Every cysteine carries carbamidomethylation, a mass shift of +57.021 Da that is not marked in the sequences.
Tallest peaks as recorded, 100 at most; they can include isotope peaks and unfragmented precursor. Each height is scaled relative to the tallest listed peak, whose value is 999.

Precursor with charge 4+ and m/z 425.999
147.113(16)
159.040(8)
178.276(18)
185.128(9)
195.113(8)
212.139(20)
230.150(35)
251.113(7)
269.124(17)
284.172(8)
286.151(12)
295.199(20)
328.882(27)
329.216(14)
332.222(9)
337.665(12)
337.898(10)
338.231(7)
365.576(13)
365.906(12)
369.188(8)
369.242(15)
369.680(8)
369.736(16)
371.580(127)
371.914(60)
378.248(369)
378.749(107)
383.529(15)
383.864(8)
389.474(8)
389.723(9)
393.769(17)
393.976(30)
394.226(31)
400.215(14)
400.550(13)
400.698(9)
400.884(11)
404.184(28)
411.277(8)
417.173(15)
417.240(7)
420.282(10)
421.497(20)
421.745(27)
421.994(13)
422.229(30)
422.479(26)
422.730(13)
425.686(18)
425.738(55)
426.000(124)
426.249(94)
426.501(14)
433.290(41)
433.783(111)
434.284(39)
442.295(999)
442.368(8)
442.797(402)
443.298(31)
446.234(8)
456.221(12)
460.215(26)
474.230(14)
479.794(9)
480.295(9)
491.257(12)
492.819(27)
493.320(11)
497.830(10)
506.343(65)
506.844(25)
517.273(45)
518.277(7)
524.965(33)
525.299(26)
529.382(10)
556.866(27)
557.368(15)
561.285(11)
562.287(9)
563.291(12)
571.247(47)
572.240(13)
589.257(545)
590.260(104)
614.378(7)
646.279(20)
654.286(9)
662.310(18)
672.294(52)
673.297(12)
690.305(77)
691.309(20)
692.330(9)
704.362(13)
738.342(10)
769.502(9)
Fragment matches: 147.11 y1+ +K | 529.38 y4+ +IIR | 393.77 y6++ +TR | 442.30 y7++ +P | 295.20 y7+++ | 506.34 y8++ +K | 337.90 y8+++ | 556.87 y9++ +T | 371.58 y9+++ | 614.38 y10++ +D | 286.15 b2+ +ER | 474.23 b4+ +TS | 589.26 b5+ +D | 690.31 b6+ +T | 769.50 y6-NH3+ | 433.29 y7-H2O++ | 433.78 y7-NH3++ | 497.83 y8-NH3++ | 269.12 b2-NH3+ | 369.19 b3-H2O+ | 456.22 b4-H2O+ | 571.25 b5-H2O+ | 672.29 b6-H2O+ | 400.70 b7-H2O++ | 446.23 a4+ | 662.31 a6+ | 421.50 precursor-H2O++++ | 421.75 precursor-NH3++++ | 426.00 precursor++++ | 212.14 TK-H2O internal | 230.15 TK internal | 460.22 RTSD internal | 338.23 y8+++ 13C | 371.91 y9+++ 13C | 421.99 precursor-NH3++++ 13C | 426.25 precursor++++ 13C | 426.50 precursor++++ 13C2 | 434.28 y7-NH3++ 13C | 442.80 y7++ 13C | 443.30 y7++ 13C2 | 506.84 y8++ 13C | 557.37 y9++ 13C | 590.26 b5+ 13C | 673.30 b6-H2O+ 13C | 691.31 b6+ 13C
Peptide matches:
1. ERTSDTKPTRIIRK, 99%
Explained intensity: 72%; Precursor neutral mass: 1699.967 Da; Order not shown by the fragments: E1-R2, T3-S4, T9-R10, I11-R13

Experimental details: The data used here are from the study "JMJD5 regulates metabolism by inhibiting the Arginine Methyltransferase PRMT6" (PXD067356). Organisms in this study: Homo sapiens and Mus musculus. Sample details: genotype: JMJD5 catalytically dead mutant. The digest was prepared with trypsin. Instrument and fragmentation method: Orbitrap Fusion Lumos, HCD.